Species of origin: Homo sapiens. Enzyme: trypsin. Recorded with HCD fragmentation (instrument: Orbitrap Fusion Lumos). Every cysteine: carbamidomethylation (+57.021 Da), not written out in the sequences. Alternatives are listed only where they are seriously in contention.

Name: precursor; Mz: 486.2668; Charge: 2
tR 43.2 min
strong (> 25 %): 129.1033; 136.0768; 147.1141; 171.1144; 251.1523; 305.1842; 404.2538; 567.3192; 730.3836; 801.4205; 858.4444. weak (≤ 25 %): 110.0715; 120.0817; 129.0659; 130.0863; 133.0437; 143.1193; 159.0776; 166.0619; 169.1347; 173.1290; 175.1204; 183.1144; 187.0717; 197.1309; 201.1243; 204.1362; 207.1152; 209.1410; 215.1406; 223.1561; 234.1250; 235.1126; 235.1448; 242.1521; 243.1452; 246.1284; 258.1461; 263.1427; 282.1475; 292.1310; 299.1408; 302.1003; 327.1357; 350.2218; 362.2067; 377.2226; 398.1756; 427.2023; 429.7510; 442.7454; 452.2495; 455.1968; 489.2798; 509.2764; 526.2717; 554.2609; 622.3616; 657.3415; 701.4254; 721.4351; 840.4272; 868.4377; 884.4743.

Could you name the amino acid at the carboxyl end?
Lysine, i.e. K.

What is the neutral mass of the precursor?
970.519 Da, which is the difference m/z − 1.00728 multiplied by 2.

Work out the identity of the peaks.
147.1141: y1, 204.1362: y2, 305.1842: y3, 404.2538: y4, 567.3192: y5, 730.3836: y6, 801.4205: y7, 858.4444: y8, 171.1144: b2, 242.1521: b3, 129.1033: y1-H2O, 130.0863: y1-NH3, 840.4272: y8-H2O, 143.1193: a2, 129.0659: int GA, 159.0776: int TG, 173.1290: int VT-CO, 183.1144: int VT-H2O, 201.1243: int VT, 235.1448: int YV-CO, 258.1461: int VTG, 263.1427: int YV, 292.1310: int GAY, 299.1408: int YY-CO, 327.1357: int YY, 398.1756: int AYY, 455.1968: int GAYY, 136.0768: immonium Y

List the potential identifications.
1. LGAYYVTGK | almost certain, 99%

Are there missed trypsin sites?
No missed cleavages.

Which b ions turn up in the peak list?
b2 and b3.

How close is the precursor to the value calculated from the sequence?
+6.9 ppm, based on a calculated m/z of 486.2635.